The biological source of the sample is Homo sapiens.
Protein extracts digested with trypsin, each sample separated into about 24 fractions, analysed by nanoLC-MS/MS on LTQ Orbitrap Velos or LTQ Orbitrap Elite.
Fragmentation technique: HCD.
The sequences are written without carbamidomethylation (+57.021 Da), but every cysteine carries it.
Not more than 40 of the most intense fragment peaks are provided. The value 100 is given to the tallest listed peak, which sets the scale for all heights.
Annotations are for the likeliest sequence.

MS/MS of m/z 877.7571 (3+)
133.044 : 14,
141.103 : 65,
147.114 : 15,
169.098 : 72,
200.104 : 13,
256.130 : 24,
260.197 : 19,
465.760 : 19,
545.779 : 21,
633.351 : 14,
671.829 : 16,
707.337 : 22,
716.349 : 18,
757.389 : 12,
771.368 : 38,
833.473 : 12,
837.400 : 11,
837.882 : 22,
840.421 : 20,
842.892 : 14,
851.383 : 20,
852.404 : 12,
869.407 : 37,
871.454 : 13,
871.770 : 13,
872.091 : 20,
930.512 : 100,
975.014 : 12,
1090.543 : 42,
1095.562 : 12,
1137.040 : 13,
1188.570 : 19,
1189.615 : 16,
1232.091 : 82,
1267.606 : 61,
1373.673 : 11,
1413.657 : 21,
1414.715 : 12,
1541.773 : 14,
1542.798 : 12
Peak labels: 147.114 -> y1+ +K | 260.197 -> y2+ +L | 930.512 -> y8+ | 465.760 -> y8++ | 1090.543 -> y9+ +C | 545.779 -> y9++ | 1188.570 -> y22++ | 1232.091 -> y23++ +S | 1267.606 -> y24++ +A | 169.098 -> b2+ +PA | 256.130 -> b3+ +S | 840.421 -> b8+ | 1413.657 -> b15+ | 707.337 -> b15++ | 771.368 -> b16++ +Q | 851.383 -> b17++ +C | 141.103 -> a2+ | 872.091 -> precursor-NH3+++ | 200.104 -> internal-AQ | 133.044 -> C(cam) immonium
Possible identities:
1. PASGEELRPGSSSSAQCPSLCNVLK (highly likely)
Chemical formula: C107H179N33O40S2
Precursor mass error: +2.5 ppm
Backbone bonds with an ion: 9 of 24
Protein: Thyroglobulin (TG, P01266)
Measured neutral mass: 2630.249 Da